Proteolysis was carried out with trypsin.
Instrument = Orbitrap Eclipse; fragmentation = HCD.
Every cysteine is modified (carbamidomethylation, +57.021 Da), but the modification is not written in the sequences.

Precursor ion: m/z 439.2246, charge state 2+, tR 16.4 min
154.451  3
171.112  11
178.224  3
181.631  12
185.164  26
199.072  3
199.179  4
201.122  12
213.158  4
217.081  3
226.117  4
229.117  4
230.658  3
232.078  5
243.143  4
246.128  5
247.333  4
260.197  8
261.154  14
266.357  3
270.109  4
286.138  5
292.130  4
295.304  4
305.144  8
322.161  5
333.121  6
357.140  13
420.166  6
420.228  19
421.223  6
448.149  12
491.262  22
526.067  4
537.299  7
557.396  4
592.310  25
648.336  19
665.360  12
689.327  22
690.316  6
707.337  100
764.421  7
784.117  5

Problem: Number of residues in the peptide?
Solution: Residues: 8.

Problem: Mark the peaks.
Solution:
171.112 → b2
199.072 → internal DT-H2O
201.122 → internal LD-CO
217.081 → internal DT
229.117 → internal LD
260.197 → y2
286.138 → b3
333.121 → internal TAC
420.228 → y3
448.149 → internal DTAC
491.262 → y4
592.310 → y5
689.327 → y6-H2O
690.316 → y6-NH3
707.337 → y6

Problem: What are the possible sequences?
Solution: GLDTACIK 0.99

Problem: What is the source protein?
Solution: Zinc-dependent endopolyphosphatase (PPN2, P40152), residues 291 to 298.